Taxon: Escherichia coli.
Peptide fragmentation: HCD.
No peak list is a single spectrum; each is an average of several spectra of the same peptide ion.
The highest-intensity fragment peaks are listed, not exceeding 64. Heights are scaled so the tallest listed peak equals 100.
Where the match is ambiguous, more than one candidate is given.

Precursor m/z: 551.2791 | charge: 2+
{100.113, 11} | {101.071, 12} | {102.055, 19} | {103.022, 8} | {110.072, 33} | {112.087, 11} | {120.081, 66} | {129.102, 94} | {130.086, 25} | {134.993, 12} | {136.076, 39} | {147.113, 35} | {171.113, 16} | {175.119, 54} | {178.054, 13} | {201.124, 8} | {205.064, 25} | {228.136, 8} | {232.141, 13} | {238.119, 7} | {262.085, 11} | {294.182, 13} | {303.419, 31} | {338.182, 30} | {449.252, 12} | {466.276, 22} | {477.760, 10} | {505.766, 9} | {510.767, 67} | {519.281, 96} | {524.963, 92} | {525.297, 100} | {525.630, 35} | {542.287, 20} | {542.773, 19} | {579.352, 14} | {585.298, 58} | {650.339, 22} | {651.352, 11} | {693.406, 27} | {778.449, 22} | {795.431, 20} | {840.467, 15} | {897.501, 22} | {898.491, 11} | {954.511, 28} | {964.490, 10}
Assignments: 112.087 -> imm. R-NH3, 120.081 -> imm. F, 136.076 -> imm. Y, 175.119 -> y1, 205.064 -> b2, 262.085 -> b3, 338.182 -> y2, 449.252 -> y7 2+, 466.276 -> y3, 477.760 -> y8 2+, 519.281 -> parent-CH4SO 2+, 542.773 -> parent-NH3 2+, 579.352 -> y4, 693.406 -> y5, 840.467 -> y6, 897.501 -> y7, 898.491 -> y7 isotope, 954.511 -> y8
Likeliest peptide: M[+15.9949]GGFNLKYR (prob. 99%)
Mods: oxidation on M1
Matched intensity: 38%
Backbone bonds with an ion: 8 of 8
Organism: Escherichia coli